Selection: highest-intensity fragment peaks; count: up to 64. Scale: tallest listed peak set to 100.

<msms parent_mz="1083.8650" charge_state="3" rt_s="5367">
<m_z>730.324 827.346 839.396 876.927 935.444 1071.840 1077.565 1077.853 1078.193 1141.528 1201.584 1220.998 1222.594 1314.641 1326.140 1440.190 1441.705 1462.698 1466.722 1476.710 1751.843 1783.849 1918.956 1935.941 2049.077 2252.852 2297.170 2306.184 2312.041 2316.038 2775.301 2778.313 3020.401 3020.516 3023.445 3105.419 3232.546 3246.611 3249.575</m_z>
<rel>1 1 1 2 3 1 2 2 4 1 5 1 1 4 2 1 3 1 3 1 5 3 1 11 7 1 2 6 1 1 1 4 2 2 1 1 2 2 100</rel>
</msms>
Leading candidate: EVAATEEDVTRLPSPTSPFSSLSQDQAATSK
P(correct): 90%
PTMs: none | Molecular formula: C137H221N37O54 | Calculated mass: 3248.5685 Da | Matched intensity: 80% | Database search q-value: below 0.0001 | Protein: LIM domain only protein 7 (LMO7, Q8WWI1) | Position in protein: 975-1005 | Protein's organism: Homo sapiens | Neutral mass: 3248.573 Da
Peak labels: 3249.575: precursor; 1935.941: y19; 2306.184: y22; 1751.843: y17; 1201.584: b11; 2778.313: y26; 1078.193: precursor-NH3(3+); 1314.641: b12; 1466.722: y14; 935.444: y9; 1783.849: b17; 2297.170: b22-H2O; 1077.853: precursor-H2O(3+); 1440.190: y27(2+); 1222.594: y12; 730.324: b7; 827.346: b8-H2O

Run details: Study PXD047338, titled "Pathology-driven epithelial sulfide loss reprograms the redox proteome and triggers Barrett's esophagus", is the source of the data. The specimen is from Homo sapiens. Sample details: material: esophageal biopsy. The protein sample was treated with trypsin for digestion. Instrument used: timsTOF Pro 2.